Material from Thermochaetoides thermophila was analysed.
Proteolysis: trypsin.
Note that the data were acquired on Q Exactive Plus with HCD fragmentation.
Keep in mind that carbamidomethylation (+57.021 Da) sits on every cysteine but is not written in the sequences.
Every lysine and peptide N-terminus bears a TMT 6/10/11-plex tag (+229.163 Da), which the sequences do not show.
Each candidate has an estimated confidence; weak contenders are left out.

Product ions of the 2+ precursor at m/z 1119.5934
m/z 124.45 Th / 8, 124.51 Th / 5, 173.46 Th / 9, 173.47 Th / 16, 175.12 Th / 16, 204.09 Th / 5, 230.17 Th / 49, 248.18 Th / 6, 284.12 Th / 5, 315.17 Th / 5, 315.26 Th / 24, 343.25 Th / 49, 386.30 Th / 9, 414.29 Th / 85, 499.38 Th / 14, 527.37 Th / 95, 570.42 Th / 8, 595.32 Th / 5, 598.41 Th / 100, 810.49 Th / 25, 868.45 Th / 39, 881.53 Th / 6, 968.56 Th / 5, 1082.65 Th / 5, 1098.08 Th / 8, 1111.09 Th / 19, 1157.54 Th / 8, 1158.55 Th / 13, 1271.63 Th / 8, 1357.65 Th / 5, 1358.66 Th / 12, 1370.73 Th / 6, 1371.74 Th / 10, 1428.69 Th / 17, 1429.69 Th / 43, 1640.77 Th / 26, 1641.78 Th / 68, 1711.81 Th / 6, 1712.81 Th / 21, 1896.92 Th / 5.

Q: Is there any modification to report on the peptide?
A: No, none to report.

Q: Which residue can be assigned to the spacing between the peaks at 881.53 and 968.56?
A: Gap of 87.03 observed, consistent with residue mass 87.03 for serine (S).

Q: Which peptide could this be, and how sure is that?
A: LALAPDASLSSDTATAYSVR
Reliability: 99%
Close rivals: none in contention

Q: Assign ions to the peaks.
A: y1 175.12; whole tag 230.17; int APD 284.12; a1 315.26; b1 343.25; a2 386.30; b2 414.29; a3 499.38; b3 527.37; a4 570.42; y5 595.32; b4 598.41; b6 810.49; y8 868.45; b7 881.53; b8 968.56; y11 1157.54; y13 1357.65; b12 1370.73; b12+i 1371.74; y14 1428.69; y16 1640.77; y17 1711.81

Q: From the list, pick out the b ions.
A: b1, b2, b3, b4, b6, b7, b8 and b12.

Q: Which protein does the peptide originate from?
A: Dolichyl-diphosphooligosaccharide--protein glycosyltransferase subunit WBP1 (CTHT_0008130, G0RZZ1, Chaetomium thermophilum), residues 370 to 389.

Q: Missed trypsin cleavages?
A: There are none.